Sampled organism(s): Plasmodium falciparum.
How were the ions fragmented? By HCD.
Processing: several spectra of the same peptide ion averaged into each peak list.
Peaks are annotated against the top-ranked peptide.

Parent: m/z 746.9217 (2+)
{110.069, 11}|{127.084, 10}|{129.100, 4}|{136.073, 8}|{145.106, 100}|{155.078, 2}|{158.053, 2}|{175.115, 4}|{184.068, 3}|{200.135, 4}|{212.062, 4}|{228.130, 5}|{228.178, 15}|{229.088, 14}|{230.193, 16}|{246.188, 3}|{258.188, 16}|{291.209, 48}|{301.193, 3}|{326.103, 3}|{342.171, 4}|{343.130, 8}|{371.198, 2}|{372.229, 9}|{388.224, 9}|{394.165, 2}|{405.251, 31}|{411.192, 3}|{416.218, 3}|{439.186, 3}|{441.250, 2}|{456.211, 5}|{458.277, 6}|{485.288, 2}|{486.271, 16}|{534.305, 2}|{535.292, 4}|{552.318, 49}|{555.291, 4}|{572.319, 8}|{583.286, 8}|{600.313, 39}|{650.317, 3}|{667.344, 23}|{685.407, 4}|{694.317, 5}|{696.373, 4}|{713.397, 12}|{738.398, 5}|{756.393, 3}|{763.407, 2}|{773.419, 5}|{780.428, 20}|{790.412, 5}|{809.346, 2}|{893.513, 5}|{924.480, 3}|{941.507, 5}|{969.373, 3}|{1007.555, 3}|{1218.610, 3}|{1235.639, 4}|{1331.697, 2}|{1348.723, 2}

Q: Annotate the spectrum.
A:
m/z 145.11: intact tag
m/z 200.14: internal NI-28
m/z 228.13: internal NI
m/z 229.09: internal NN
m/z 230.19: a1
m/z 258.19: b1
m/z 291.21: y1
m/z 342.17: internal NNI
m/z 343.13: internal NNN
m/z 372.23: b2
m/z 388.22: y2-17
m/z 405.25: y2
m/z 456.21: internal NNNI
m/z 458.28: a3
m/z 486.27: b3
m/z 534.31: y3-18
m/z 535.29: y3-17
m/z 552.32: y3
m/z 572.32: a4
m/z 583.29: b4-17
m/z 600.31: b4
m/z 650.32: y4-17
m/z 667.34: y4
m/z 685.41: a5
m/z 696.37: b5-17
m/z 713.40: b5
m/z 738.40: p-17(2+)
m/z 763.41: y5-17
m/z 780.43: y5
m/z 893.51: y6
m/z 924.48: b7-17
m/z 941.51: b7
m/z 1007.56: y7
m/z 1218.61: y9-17
m/z 1235.64: y9

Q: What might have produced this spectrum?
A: [+144.1021]-INNNILDFNK[+144.1021] - 99%

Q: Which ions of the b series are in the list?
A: b1, b2, b3, b4, b5 and b7.